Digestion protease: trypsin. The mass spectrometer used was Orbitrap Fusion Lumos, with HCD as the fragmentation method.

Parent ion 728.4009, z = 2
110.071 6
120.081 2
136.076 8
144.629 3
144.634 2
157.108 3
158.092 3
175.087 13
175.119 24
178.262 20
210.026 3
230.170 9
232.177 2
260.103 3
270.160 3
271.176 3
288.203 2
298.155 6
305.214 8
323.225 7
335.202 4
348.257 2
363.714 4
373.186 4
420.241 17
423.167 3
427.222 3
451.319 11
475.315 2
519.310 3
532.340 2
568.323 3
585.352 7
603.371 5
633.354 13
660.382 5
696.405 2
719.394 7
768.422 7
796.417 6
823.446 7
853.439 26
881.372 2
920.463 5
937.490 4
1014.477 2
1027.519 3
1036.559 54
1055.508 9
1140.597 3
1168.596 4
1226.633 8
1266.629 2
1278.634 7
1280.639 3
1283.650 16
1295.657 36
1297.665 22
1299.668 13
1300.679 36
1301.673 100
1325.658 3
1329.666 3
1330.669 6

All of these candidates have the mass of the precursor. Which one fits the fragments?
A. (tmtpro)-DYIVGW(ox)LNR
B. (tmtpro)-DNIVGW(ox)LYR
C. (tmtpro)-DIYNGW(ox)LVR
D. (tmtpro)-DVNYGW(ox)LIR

The answer is D.

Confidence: fairly confident, 90%
Marked peaks:
m/z 175.119: y1 +R
m/z 288.203: y2 +I
m/z 660.382: y5 +GW(ox)L
m/z 823.446: y6 +Y
m/z 937.490: y7 +N
m/z 1036.559: y8 +V
m/z 420.241: b1 +(tmtpro)-D
m/z 519.310: b2 +V
m/z 633.354: b3 +N
m/z 796.417: b4 +Y
m/z 853.439: b5 +G
m/z 1055.508: b6 +W(ox)
m/z 1168.596: b7 +L
m/z 157.108: y1-H2O
m/z 158.092: y1-NH3
m/z 271.176: y2-NH3
m/z 585.352: y4-H2O
m/z 920.463: y7-NH3
m/z 768.422: a4
m/z 1027.519: a6
m/z 1140.597: a7
m/z 719.394: p-H2O 2+
m/z 373.186: internal GW(ox)L
m/z 423.167: internal YGW(ox)
m/z 136.076: immonium Y
m/z 305.214: tag ion